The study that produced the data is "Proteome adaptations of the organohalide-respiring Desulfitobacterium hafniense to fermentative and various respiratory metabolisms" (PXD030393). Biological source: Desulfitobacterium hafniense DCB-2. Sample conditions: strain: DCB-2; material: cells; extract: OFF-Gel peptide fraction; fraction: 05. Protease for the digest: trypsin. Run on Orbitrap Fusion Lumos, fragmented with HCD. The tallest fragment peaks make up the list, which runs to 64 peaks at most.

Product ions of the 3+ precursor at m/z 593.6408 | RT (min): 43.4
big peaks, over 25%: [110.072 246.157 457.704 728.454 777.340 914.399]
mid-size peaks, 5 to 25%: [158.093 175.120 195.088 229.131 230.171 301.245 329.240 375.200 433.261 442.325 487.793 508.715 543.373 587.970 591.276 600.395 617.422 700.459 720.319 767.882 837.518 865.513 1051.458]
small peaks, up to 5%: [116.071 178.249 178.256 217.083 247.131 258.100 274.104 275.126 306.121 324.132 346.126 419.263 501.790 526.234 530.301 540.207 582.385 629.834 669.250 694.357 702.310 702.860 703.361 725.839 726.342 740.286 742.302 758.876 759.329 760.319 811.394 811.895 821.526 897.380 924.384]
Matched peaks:
mz,ion
110.072,H immonium
777.340,y7
728.454,b5
246.157,y2
914.399,y8
457.704,y8^2+
700.459,a5
865.513,b6
600.395,b4
329.240,b1
175.120,y1
591.276,y5
442.325,b2
543.373,b3
837.518,a6
230.171,tag ion
720.319,y6
195.088,HG internal
375.200,y3
587.970,precursor-17^3+
301.245,a1
158.093,y1-17
1051.458,y9
229.131,y2-17
433.261,b6^2+
275.126,HH internal
760.319,y7-17
247.131,HH-28 internal
759.329,y7-18
324.132,HGE internal
526.234,y9^2+
346.126,ESE internal
703.361,b11^2+ isotope
530.301,b8^2+
702.860,b11^2+
726.342,y13^2+ isotope
501.790,b7^2+
306.121,HGE-18 internal
702.310,y6-18
582.385,b4-18
725.839,y13^2+
758.876,b12-17^2+
217.083,ES internal
274.104,GES internal
897.380,y8-17
Call: (+229.16)-VLTGQHHGESEEAR (confident, 99%)
Mods: a TMT 6/10/11-plex tag on the N-terminus
Elemental formula: C71[13C]4H120N23[15N]O26
Monoisotopic mass: 1777.8910 Da
Precursor mass error: +5.4 ppm
Share of listed intensity explained: 89%
Protein match: Anaerobic ribonucleoside-triphosphate reductase (Dhaf_0351, B8G1P5)
Location: 574-587
Protein's organism: Desulfitobacterium hafniense
Observed mass: 1777.901 Da
Peptide ends: one end was not made by the enzyme
Order taken from the database: S10-E11